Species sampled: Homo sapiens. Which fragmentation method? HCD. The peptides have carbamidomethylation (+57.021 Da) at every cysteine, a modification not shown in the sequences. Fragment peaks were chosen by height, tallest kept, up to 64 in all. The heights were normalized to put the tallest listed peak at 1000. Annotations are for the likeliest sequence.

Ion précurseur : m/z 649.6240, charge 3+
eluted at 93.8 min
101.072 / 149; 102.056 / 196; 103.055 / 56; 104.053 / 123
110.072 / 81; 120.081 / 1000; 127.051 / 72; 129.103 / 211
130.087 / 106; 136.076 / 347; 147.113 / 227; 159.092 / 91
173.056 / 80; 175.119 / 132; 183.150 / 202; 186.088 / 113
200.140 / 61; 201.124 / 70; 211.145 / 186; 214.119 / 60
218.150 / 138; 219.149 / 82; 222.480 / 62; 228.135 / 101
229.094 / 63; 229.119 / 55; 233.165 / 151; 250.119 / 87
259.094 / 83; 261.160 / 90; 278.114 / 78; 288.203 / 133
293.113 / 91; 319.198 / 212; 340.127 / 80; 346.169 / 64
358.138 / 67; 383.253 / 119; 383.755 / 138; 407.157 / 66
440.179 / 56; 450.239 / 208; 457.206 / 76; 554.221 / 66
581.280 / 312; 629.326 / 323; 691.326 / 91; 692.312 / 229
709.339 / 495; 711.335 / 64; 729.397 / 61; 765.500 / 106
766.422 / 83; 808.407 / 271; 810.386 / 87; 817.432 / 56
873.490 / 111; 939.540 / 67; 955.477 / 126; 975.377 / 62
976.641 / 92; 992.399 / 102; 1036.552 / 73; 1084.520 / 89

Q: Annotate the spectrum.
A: 147.11 -> y1 +K, 218.15 -> y2 +A, 319.20 -> y3 +T, 450.24 -> y4 +M, 581.28 -> y5 +M, 709.34 -> y6 +Q, 808.41 -> y7 +V, 955.48 -> y8 +F, 1084.52 -> y9 +E, 173.06 -> b2 +GD, 358.14 -> b4 +GQ, 457.21 -> b5 +V, 992.40 -> b9, 129.10 -> y1-H2O, 130.09 -> y1-NH3, 200.14 -> y2-H2O, 201.12 -> y2-NH3, 691.33 -> y6-H2O, 692.31 -> y6-NH3, 346.17 -> y6-H2O++, 340.13 -> b4-H2O, 440.18 -> b5-NH3, 554.22 -> b6-NH3, 975.38 -> b9-NH3, 186.09 -> int. GQ, 214.12 -> int. VN, 228.14 -> int. QV, 250.12 -> int. NY-CO, 259.09 -> int. EE, 278.11 -> int. NY, 293.11 -> int. YE, 407.16 -> int. NYE, 101.07 -> Q immonium, 102.06 -> E immonium, 104.05 -> M immonium, 120.08 -> F immonium, 136.08 -> Y immonium

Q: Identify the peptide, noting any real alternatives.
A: GDGQVNYEEFVQMMTAK
Est. probability: 99%

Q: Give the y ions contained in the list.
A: y1, y2, y3, y4, y5, y6, y7, y8 and y9.

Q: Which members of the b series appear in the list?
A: b2, b4, b5 and b9.

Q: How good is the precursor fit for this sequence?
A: Calculated m/z 649.6256 implies an error of -2.5 ppm.